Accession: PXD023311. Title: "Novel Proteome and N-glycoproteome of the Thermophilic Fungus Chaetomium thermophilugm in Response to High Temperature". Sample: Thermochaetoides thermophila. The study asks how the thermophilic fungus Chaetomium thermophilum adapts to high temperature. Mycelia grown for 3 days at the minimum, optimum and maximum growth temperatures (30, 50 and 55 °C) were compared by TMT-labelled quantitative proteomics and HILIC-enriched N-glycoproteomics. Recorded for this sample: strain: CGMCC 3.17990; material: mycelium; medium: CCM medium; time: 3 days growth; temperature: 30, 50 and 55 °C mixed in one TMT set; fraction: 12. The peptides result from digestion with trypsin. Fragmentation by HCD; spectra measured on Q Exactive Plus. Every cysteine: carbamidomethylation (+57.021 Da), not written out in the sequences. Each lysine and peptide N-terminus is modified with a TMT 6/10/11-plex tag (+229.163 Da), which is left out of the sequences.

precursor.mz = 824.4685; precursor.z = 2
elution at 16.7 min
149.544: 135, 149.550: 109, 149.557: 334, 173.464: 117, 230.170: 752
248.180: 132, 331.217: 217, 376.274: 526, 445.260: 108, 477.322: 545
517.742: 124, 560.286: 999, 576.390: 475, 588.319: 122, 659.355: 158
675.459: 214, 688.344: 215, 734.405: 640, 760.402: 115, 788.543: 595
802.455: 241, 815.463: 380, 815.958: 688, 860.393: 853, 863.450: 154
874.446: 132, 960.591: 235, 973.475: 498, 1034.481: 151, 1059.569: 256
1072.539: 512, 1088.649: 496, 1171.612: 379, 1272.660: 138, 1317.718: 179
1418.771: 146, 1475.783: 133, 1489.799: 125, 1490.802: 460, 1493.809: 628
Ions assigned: 560.286 b3 | 860.393 b6 | 230.170 intact tag | 815.958 prec-NH3(2+) | 788.543 y5 | 477.322 y2 | 376.274 y1 | 1072.539 b8 | 973.475 b7 | 1088.649 y8 | 576.390 y3 | 815.463 prec-H2O(2+) | 1171.612 b9 | 960.591 y7 | 331.217 b1 | 688.344 b4 | 675.459 y4 | 1317.718 y10 | 1272.660 b10 | 445.260 b2
Potential peptides:
- TNDQGDLVVTK (prob. 99%)
Molecular formula: C65[13C]8H124N16[15N]2O24
Monoisotopic mass: 1646.9245 Da
Mass error: -1.2 ppm
Share of listed intensity explained: 67%
Bond coverage: 9 of 10
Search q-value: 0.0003
From protein: Imidazole glycerol phosphate synthase hisHF (CTHT_0040360, G0S9Y8)
Taxon: Chaetomium thermophilum
Neutral mass: 1646.922 Da